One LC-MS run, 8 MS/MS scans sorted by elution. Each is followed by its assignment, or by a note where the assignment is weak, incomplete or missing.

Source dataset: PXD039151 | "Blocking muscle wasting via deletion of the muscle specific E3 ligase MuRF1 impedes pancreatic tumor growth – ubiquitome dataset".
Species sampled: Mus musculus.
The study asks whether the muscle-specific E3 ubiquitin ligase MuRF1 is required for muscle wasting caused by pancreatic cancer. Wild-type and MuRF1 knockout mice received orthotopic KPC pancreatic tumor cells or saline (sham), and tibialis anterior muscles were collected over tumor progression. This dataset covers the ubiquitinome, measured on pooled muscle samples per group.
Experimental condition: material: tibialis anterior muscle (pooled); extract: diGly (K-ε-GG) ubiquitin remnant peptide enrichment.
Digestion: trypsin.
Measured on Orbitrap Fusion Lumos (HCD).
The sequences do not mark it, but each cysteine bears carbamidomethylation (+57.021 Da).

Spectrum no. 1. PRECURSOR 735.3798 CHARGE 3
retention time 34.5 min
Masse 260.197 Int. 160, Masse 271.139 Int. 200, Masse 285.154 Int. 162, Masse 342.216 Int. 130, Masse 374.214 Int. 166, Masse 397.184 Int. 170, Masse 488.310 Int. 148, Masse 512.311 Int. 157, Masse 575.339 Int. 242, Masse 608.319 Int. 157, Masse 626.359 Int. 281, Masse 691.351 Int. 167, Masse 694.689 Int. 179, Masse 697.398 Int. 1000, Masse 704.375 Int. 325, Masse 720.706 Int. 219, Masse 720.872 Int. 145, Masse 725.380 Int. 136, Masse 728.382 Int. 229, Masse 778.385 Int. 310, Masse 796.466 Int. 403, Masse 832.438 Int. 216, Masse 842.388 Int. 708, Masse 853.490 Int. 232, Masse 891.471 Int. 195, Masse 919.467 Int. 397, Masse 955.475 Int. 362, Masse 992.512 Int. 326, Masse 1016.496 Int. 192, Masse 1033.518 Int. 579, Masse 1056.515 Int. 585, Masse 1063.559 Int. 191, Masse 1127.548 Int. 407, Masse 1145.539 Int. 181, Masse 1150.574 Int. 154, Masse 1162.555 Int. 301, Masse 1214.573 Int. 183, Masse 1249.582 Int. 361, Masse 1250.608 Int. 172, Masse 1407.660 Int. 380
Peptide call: VK(gg)AVNAVGTSENSQESEVIK via the M+1 peak
Certainty: almost certain
Chemical formula: C91H155N27O36; Share of listed intensity explained: 52%; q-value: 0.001; Organism: Mus musculus
Peak identities:
Masse 260.197 Int. 160 y2, Masse 271.139 Int. 200 unknown, Masse 285.154 Int. 162 internal-AVN, Masse 342.216 Int. 130 b2, Masse 374.214 Int. 166 unknown, Masse 397.184 Int. 170 unknown, Masse 488.310 Int. 148 y4, Masse 512.311 Int. 157 b4, Masse 575.339 Int. 242 y5, Masse 608.319 Int. 157 unknown, Masse 626.359 Int. 281 b5, Masse 691.351 Int. 167 unknown, Masse 694.689 Int. 179 unknown, Masse 697.398 Int. 1000 b6, Masse 704.375 Int. 325 y6, Masse 720.706 Int. 219 unknown, Masse 720.872 Int. 145 unknown, Masse 725.380 Int. 136 unknown, Masse 728.382 Int. 229 unknown, Masse 778.385 Int. 310 unknown, Masse 796.466 Int. 403 b7, Masse 832.438 Int. 216 y7, Masse 842.388 Int. 708 unknown, Masse 853.490 Int. 232 b8, Masse 891.471 Int. 195 unknown, Masse 919.467 Int. 397 y8, Masse 955.475 Int. 362 unknown, Masse 992.512 Int. 326 unknown, Masse 1016.496 Int. 192 y9-NH3, Masse 1033.518 Int. 579 y9, Masse 1056.515 Int. 585 unknown, Masse 1063.559 Int. 191 unknown, Masse 1127.548 Int. 407 unknown, Masse 1145.539 Int. 181 y10-NH3, Masse 1150.574 Int. 154 unknown, Masse 1162.555 Int. 301 y10, Masse 1214.573 Int. 183 unknown, Masse 1249.582 Int. 361 y11, Masse 1250.608 Int. 172 unknown, Masse 1407.660 Int. 380 y13

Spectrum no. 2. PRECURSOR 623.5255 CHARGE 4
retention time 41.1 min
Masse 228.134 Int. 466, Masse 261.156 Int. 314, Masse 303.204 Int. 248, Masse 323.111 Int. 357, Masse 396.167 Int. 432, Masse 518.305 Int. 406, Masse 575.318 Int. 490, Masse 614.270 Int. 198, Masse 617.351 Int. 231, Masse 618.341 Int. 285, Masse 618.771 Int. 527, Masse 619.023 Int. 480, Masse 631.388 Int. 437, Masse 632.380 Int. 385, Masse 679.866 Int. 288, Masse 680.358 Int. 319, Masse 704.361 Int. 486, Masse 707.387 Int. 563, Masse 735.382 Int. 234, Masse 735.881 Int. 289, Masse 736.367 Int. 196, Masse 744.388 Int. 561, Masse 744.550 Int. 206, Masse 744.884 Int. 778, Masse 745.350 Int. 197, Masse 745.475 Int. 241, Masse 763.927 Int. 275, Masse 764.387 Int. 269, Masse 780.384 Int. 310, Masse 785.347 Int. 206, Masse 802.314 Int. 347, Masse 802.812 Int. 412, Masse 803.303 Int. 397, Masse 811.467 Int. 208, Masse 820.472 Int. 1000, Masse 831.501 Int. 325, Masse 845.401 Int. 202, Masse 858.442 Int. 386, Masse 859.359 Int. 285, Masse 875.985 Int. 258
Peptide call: IQHELEEAEERADIAESQVNK with an iron(III) ion in place of three protons (+52.911 Da) (unlocalised)
Certainty: less likely
Alternatives: LQHELEEAEERADIAESQVNK, carrying an iron(III) ion in place of three protons (+52.911 Da) at an undetermined site (less likely)
Peak identities (first sequence):
Masse 228.134 Int. 466 unknown, Masse 261.156 Int. 314 y2, Masse 303.204 Int. 248 unknown, Masse 323.111 Int. 357 unknown, Masse 396.167 Int. 432 unknown, Masse 518.305 Int. 406 unknown, Masse 575.318 Int. 490 y5, Masse 614.270 Int. 198 unknown, Masse 617.351 Int. 231 unknown, Masse 618.341 Int. 285 unknown, Masse 618.771 Int. 527 unknown, Masse 619.023 Int. 480 p-H2O++++, Masse 631.388 Int. 437 unknown, Masse 632.380 Int. 385 unknown, Masse 679.866 Int. 288 unknown, Masse 680.358 Int. 319 y12++, Masse 704.361 Int. 486 y6, Masse 707.387 Int. 563 unknown, Masse 735.382 Int. 234 unknown, Masse 735.881 Int. 289 unknown, Masse 736.367 Int. 196 y13-NH3++, Masse 744.388 Int. 561 unknown, Masse 744.550 Int. 206 unknown, Masse 744.884 Int. 778 unknown, Masse 745.350 Int. 197 unknown, Masse 745.475 Int. 241 unknown, Masse 763.927 Int. 275 unknown, Masse 764.387 Int. 269 unknown, Masse 780.384 Int. 310 y14++, Masse 785.347 Int. 206 unknown, Masse 802.314 Int. 347 b13++, Masse 802.812 Int. 412 b13++ isotope, Masse 803.303 Int. 397 b6, Masse 811.467 Int. 208 unknown, Masse 820.472 Int. 1000 unknown, Masse 831.501 Int. 325 unknown, Masse 845.401 Int. 202 unknown, Masse 858.442 Int. 386 unknown, Masse 859.359 Int. 285 unknown, Masse 875.985 Int. 258 unknown

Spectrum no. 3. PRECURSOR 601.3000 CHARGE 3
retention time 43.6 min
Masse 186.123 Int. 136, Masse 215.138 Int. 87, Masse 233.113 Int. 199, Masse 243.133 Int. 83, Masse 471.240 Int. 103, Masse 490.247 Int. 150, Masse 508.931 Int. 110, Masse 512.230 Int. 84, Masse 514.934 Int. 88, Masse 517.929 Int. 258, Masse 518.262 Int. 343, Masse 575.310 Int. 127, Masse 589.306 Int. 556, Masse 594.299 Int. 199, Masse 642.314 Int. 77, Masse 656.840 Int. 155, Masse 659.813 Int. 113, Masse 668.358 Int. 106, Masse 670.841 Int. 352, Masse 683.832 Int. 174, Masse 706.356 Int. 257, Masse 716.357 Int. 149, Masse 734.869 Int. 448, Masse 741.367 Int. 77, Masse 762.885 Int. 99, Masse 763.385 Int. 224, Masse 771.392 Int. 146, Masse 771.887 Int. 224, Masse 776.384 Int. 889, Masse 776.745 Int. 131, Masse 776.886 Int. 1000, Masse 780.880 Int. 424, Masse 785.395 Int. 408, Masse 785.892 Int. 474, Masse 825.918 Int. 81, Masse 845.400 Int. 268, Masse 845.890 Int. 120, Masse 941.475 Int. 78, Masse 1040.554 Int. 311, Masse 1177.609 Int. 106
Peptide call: GKAEAHFSLVHYAGTVD
Certainty: almost certain
Chemical formula: C81H120N22O25; Share of listed intensity explained: 60%; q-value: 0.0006
Peak identities:
Masse 186.123 Int. 136 b2, Masse 215.138 Int. 87 unknown, Masse 233.113 Int. 199 y2, Masse 243.133 Int. 83 unknown, Masse 471.240 Int. 103 b9++, Masse 490.247 Int. 150 unknown, Masse 508.931 Int. 110 unknown, Masse 512.230 Int. 84 unknown, Masse 514.934 Int. 88 unknown, Masse 517.929 Int. 258 unknown, Masse 518.262 Int. 343 unknown, Masse 575.310 Int. 127 unknown, Masse 589.306 Int. 556 b11++, Masse 594.299 Int. 199 b6, Masse 642.314 Int. 77 unknown, Masse 656.840 Int. 155 unknown, Masse 659.813 Int. 113 unknown, Masse 668.358 Int. 106 unknown, Masse 670.841 Int. 352 b12++, Masse 683.832 Int. 174 unknown, Masse 706.356 Int. 257 b13++, Masse 716.357 Int. 149 unknown, Masse 734.869 Int. 448 b14++, Masse 741.367 Int. 77 b7, Masse 762.885 Int. 99 unknown, Masse 763.385 Int. 224 unknown, Masse 771.392 Int. 146 unknown, Masse 771.887 Int. 224 unknown, Masse 776.384 Int. 889 b15-H2O++, Masse 776.745 Int. 131 unknown, Masse 776.886 Int. 1000 b15-NH3++, Masse 780.880 Int. 424 unknown, Masse 785.395 Int. 408 b15++, Masse 785.892 Int. 474 b15++ isotope, Masse 825.918 Int. 81 b16-H2O++, Masse 845.400 Int. 268 unknown, Masse 845.890 Int. 120 unknown, Masse 941.475 Int. 78 b9, Masse 1040.554 Int. 311 b10, Masse 1177.609 Int. 106 b11

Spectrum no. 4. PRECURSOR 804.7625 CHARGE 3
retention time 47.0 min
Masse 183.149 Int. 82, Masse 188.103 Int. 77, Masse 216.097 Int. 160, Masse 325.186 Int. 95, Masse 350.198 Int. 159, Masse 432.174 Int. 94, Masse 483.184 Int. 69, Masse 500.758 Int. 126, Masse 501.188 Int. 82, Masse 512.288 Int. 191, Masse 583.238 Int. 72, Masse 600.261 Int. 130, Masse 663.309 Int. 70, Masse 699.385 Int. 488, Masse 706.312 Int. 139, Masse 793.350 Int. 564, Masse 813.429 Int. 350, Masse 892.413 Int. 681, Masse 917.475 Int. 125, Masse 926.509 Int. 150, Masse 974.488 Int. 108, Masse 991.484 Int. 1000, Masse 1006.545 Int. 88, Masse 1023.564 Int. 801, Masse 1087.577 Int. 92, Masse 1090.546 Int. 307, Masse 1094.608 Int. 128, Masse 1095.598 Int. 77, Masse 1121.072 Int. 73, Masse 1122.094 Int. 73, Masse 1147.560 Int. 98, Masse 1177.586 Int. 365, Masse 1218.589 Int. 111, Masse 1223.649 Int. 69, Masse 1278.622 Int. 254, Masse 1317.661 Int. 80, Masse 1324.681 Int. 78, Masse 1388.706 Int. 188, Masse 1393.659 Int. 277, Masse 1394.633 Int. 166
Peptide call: VAPEEHPTLLTEAPLNPK(gg)ANR via the M+1 peak
Certainty: almost certain
Chemical formula: C105H171N31O34; Share of listed intensity explained: 38%; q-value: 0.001
Peak identities:
Masse 183.149 Int. 82 unknown, Masse 188.103 Int. 77 unknown, Masse 216.097 Int. 160 unknown, Masse 325.186 Int. 95 internal-PLN, Masse 350.198 Int. 159 y5++, Masse 432.174 Int. 94 unknown, Masse 483.184 Int. 69 unknown, Masse 500.758 Int. 126 unknown, Masse 501.188 Int. 82 unknown, Masse 512.288 Int. 191 y8++, Masse 583.238 Int. 72 unknown, Masse 600.261 Int. 130 unknown, Masse 663.309 Int. 70 b6, Masse 699.385 Int. 488 y5, Masse 706.312 Int. 139 unknown, Masse 793.350 Int. 564 unknown, Masse 813.429 Int. 350 y6, Masse 892.413 Int. 681 unknown, Masse 917.475 Int. 125 unknown, Masse 926.509 Int. 150 y7, Masse 974.488 Int. 108 b9, Masse 991.484 Int. 1000 unknown, Masse 1006.545 Int. 88 y8-NH3, Masse 1023.564 Int. 801 y8, Masse 1087.577 Int. 92 b10, Masse 1090.546 Int. 307 unknown, Masse 1094.608 Int. 128 y9, Masse 1095.598 Int. 77 unknown, Masse 1121.072 Int. 73 y19++, Masse 1122.094 Int. 73 unknown, Masse 1147.560 Int. 98 unknown, Masse 1177.586 Int. 365 unknown, Masse 1218.589 Int. 111 unknown, Masse 1223.649 Int. 69 y10, Masse 1278.622 Int. 254 unknown, Masse 1317.661 Int. 80 b12, Masse 1324.681 Int. 78 y11, Masse 1388.706 Int. 188 b13, Masse 1393.659 Int. 277 unknown, Masse 1394.633 Int. 166 unknown

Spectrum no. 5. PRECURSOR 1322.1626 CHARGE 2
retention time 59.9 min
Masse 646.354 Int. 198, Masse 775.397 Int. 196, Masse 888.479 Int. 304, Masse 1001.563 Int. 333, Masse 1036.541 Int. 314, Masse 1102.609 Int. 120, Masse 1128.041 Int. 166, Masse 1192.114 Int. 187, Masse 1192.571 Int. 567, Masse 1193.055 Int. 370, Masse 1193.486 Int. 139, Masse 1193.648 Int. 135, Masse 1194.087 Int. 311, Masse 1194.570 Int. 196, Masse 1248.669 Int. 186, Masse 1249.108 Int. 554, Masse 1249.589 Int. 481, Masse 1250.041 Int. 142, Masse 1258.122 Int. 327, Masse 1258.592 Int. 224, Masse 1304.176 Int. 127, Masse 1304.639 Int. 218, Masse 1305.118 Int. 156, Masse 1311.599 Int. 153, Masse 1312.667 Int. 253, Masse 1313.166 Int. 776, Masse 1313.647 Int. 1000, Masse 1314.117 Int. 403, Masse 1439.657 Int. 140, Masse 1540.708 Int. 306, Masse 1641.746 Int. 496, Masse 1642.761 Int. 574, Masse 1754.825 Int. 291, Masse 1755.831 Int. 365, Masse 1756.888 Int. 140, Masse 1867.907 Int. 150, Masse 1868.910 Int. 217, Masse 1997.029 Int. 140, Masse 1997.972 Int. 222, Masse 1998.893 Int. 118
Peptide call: KQFLEELLTTQCDRFSQEEIK via the M+1 peak
Certainty: highly likely
Chemical formula: C115H184N30O39S; Share of listed intensity explained: 40%; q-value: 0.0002
Peak identities:
Masse 646.354 Int. 198 b5, Masse 775.397 Int. 196 b6, Masse 888.479 Int. 304 b7, Masse 1001.563 Int. 333 b8, Masse 1036.541 Int. 314 y8, Masse 1102.609 Int. 120 b9, Masse 1128.041 Int. 166 unknown, Masse 1192.114 Int. 187 unknown, Masse 1192.571 Int. 567 unknown, Masse 1193.055 Int. 370 unknown, Masse 1193.486 Int. 139 unknown, Masse 1193.648 Int. 135 unknown, Masse 1194.087 Int. 311 unknown, Masse 1194.570 Int. 196 unknown, Masse 1248.669 Int. 186 unknown, Masse 1249.108 Int. 554 y20-NH3++, Masse 1249.589 Int. 481 unknown, Masse 1250.041 Int. 142 unknown, Masse 1258.122 Int. 327 unknown, Masse 1258.592 Int. 224 unknown, Masse 1304.176 Int. 127 unknown, Masse 1304.639 Int. 218 unknown, Masse 1305.118 Int. 156 unknown, Masse 1311.599 Int. 153 y10, Masse 1312.667 Int. 253 unknown, Masse 1313.166 Int. 776 unknown, Masse 1313.647 Int. 1000 unknown, Masse 1314.117 Int. 403 unknown, Masse 1439.657 Int. 140 y11, Masse 1540.708 Int. 306 y12, Masse 1641.746 Int. 496 y13, Masse 1642.761 Int. 574 y13 isotope, Masse 1754.825 Int. 291 y14, Masse 1755.831 Int. 365 y14 isotope, Masse 1756.888 Int. 140 unknown, Masse 1867.907 Int. 150 y15, Masse 1868.910 Int. 217 y15 isotope, Masse 1997.029 Int. 140 unknown, Masse 1997.972 Int. 222 unknown, Masse 1998.893 Int. 118 unknown

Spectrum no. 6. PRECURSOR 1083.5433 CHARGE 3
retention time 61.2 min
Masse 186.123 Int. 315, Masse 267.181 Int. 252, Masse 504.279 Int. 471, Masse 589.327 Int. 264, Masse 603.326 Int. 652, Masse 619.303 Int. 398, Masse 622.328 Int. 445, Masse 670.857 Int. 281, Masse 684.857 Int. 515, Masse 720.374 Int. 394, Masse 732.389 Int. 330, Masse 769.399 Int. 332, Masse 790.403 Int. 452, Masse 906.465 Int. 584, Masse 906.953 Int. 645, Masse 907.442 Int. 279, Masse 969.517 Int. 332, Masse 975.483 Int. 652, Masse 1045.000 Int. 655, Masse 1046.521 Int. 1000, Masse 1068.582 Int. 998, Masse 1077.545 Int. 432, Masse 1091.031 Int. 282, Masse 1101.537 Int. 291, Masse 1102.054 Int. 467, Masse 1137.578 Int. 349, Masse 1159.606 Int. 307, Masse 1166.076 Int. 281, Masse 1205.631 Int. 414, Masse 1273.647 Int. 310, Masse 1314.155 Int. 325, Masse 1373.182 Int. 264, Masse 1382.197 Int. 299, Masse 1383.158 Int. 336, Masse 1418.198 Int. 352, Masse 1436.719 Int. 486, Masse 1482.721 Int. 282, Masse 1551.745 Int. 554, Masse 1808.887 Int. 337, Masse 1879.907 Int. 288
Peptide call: GKVEAHFSLVHYAGTVDYNIAGWLDK(gg)N(deam)K via the M+1 peak
Certainty: highly likely
Chemical formula: C148H219N39O44; Share of listed intensity explained: 75%; Organism: Mus musculus
Peak identities:
Masse 186.123 Int. 315 b2, Masse 267.181 Int. 252 b3-H2O, Masse 504.279 Int. 471 y3, Masse 589.327 Int. 264 unknown, Masse 603.326 Int. 652 b11++, Masse 619.303 Int. 398 y4, Masse 622.328 Int. 445 b6, Masse 670.857 Int. 281 unknown, Masse 684.857 Int. 515 b12++, Masse 720.374 Int. 394 b13++, Masse 732.389 Int. 330 y5, Masse 769.399 Int. 332 b7, Masse 790.403 Int. 452 b15-H2O++, Masse 906.465 Int. 584 b17++, Masse 906.953 Int. 645 unknown, Masse 907.442 Int. 279 unknown, Masse 969.517 Int. 332 b9, Masse 975.483 Int. 652 y7, Masse 1045.000 Int. 655 b19++, Masse 1046.521 Int. 1000 y8, Masse 1068.582 Int. 998 b10, Masse 1077.545 Int. 432 p-NH3+++, Masse 1091.031 Int. 282 unknown, Masse 1101.537 Int. 291 b20++, Masse 1102.054 Int. 467 unknown, Masse 1137.578 Int. 349 unknown, Masse 1159.606 Int. 307 y9, Masse 1166.076 Int. 281 unknown, Masse 1205.631 Int. 414 b11, Masse 1273.647 Int. 310 y10, Masse 1314.155 Int. 325 unknown, Masse 1373.182 Int. 264 y23-H2O++, Masse 1382.197 Int. 299 y23++, Masse 1383.158 Int. 336 unknown, Masse 1418.198 Int. 352 unknown, Masse 1436.719 Int. 486 y11, Masse 1482.721 Int. 282 unknown, Masse 1551.745 Int. 554 y12, Masse 1808.887 Int. 337 y15, Masse 1879.907 Int. 288 y16

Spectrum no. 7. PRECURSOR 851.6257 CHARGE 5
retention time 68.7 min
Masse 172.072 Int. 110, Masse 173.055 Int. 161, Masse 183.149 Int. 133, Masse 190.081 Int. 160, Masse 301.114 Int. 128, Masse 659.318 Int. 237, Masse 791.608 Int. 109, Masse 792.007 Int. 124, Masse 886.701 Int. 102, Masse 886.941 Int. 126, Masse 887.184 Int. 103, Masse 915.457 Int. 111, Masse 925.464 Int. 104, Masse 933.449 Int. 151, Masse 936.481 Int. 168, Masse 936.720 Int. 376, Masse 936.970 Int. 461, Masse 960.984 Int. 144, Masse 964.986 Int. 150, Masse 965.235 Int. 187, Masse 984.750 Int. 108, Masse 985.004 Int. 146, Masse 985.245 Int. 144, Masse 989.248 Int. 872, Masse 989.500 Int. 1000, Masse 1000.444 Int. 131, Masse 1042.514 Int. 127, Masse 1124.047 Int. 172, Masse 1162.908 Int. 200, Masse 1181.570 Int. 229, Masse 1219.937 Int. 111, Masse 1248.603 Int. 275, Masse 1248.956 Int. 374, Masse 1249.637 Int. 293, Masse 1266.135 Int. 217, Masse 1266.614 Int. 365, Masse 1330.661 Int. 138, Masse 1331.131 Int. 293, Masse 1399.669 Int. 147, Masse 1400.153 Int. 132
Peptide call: none found

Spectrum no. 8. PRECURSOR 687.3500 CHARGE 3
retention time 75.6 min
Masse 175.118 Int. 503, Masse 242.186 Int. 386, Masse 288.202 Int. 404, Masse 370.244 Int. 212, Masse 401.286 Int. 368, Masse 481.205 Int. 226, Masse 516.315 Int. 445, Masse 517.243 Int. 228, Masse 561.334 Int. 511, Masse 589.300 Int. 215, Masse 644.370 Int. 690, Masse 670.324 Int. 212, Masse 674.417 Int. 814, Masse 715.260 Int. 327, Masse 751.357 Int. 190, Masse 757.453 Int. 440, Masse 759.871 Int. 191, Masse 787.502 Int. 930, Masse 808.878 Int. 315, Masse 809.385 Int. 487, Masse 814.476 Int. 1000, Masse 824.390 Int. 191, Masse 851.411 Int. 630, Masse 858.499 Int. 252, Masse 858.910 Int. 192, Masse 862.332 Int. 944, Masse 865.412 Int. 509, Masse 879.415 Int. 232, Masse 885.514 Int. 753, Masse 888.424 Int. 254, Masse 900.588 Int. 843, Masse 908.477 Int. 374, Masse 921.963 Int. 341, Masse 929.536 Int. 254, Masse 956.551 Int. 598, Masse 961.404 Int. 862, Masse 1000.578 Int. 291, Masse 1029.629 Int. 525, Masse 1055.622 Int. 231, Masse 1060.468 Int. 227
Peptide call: LKQEYFVVAATLQDIIR and an iron(III) ion in place of three protons (+52.911 Da), position not fixed by the fragments
Certainty: highly likely
Peak identities:
Masse 175.118 Int. 503 y1, Masse 242.186 Int. 386 b2, Masse 288.202 Int. 404 y2, Masse 370.244 Int. 212 b3, Masse 401.286 Int. 368 y3, Masse 481.205 Int. 226 b7++, Masse 516.315 Int. 445 y4, Masse 517.243 Int. 228 unknown, Masse 561.334 Int. 511 unknown, Masse 589.300 Int. 215 unknown, Masse 644.370 Int. 690 y5, Masse 670.324 Int. 212 unknown, Masse 674.417 Int. 814 unknown, Masse 715.260 Int. 327 b5, Masse 751.357 Int. 190 unknown, Masse 757.453 Int. 440 y6, Masse 759.871 Int. 191 unknown, Masse 787.502 Int. 930 unknown, Masse 808.878 Int. 315 unknown, Masse 809.385 Int. 487 unknown, Masse 814.476 Int. 1000 unknown, Masse 824.390 Int. 191 unknown, Masse 851.411 Int. 630 unknown, Masse 858.499 Int. 252 y7, Masse 858.910 Int. 192 unknown, Masse 862.332 Int. 944 b6, Masse 865.412 Int. 509 unknown, Masse 879.415 Int. 232 unknown, Masse 885.514 Int. 753 unknown, Masse 888.424 Int. 254 unknown, Masse 900.588 Int. 843 unknown, Masse 908.477 Int. 374 unknown, Masse 921.963 Int. 341 unknown, Masse 929.536 Int. 254 y8, Masse 956.551 Int. 598 unknown, Masse 961.404 Int. 862 b7, Masse 1000.578 Int. 291 y9, Masse 1029.629 Int. 525 unknown, Masse 1055.622 Int. 231 unknown, Masse 1060.468 Int. 227 b8